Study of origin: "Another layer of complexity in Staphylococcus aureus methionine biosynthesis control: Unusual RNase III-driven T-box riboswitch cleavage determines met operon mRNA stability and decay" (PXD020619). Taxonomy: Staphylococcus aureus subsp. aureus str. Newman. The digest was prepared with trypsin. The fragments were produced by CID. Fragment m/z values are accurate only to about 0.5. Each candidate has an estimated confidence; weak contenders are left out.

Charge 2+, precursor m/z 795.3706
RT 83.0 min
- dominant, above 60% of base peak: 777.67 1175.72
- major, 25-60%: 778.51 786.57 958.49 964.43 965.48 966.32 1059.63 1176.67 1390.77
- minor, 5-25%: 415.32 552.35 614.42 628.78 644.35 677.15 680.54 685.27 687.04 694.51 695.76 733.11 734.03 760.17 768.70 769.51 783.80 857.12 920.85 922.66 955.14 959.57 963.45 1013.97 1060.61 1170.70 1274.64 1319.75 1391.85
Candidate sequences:
1. SDLSQTYDQYEIK [almost certain]
Modifications: none; Calculated monoisotopic mass: 1588.7257 Da; Mass error: +0.6 ppm; Bond coverage: 6 of 12; Organism: Staphylococcus aureus
Fragment annotation: 552.35 y(4), 614.42 b(6)-18, 680.54 y(5), 694.51 y(11)^2+, 786.57 p-18^2+, 958.49 y(7), 959.57 y(7) isotope, 1059.63 y(8), 1060.61 y(8) isotope, 1170.70 y(9)-17, 1274.64 y(10)